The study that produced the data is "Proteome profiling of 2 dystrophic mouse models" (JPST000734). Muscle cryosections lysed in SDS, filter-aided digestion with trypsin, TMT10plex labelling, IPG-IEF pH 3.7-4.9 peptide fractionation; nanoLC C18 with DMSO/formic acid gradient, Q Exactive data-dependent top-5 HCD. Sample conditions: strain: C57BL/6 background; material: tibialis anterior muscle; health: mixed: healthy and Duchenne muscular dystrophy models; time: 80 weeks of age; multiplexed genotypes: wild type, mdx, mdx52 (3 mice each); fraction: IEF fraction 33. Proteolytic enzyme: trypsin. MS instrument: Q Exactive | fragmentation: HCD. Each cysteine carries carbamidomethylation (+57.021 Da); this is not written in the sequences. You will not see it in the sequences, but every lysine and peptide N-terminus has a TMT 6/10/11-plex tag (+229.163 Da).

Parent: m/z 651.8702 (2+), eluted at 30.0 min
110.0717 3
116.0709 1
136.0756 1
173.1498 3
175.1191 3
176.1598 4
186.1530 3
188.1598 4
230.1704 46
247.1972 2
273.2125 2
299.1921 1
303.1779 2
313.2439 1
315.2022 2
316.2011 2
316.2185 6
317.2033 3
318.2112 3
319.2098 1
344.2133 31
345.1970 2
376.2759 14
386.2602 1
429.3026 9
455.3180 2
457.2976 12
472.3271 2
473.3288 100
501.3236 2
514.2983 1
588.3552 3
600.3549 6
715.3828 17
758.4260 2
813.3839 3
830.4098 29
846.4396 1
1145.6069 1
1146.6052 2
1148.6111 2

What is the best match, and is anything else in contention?
1) NIE[+14.0157]DDPK	90%

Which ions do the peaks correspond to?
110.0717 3 ?
116.0709 1 ?
136.0756 1 ?
173.1498 3 ?
175.1191 3 ?
176.1598 4 ?
186.1530 3 ?
188.1598 4 ?
230.1704 46 intact tag
247.1972 2 ?
273.2125 2 ?
299.1921 1 ?
303.1779 2 ?
313.2439 1 ?
315.2022 2 ?
316.2011 2 ?
316.2185 6 a1
317.2033 3 ?
318.2112 3 ?
319.2098 1 ?
344.2133 31 b1
345.1970 2 ?
376.2759 14 y1
386.2602 1 ?
429.3026 9 a2
455.3180 2 y2-18
457.2976 12 b2
472.3271 2 ?
473.3288 100 y2
501.3236 2 ?
514.2983 1 ?
588.3552 3 y3
600.3549 6 b3
715.3828 17 b4
758.4260 2 ?
813.3839 3 b5-17
830.4098 29 b5
846.4396 1 y5
1145.6069 1 ?
1146.6052 2 ?
1148.6111 2 ?

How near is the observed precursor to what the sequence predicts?
Since the calculated m/z is 651.8689, the error works out to +2.0 ppm.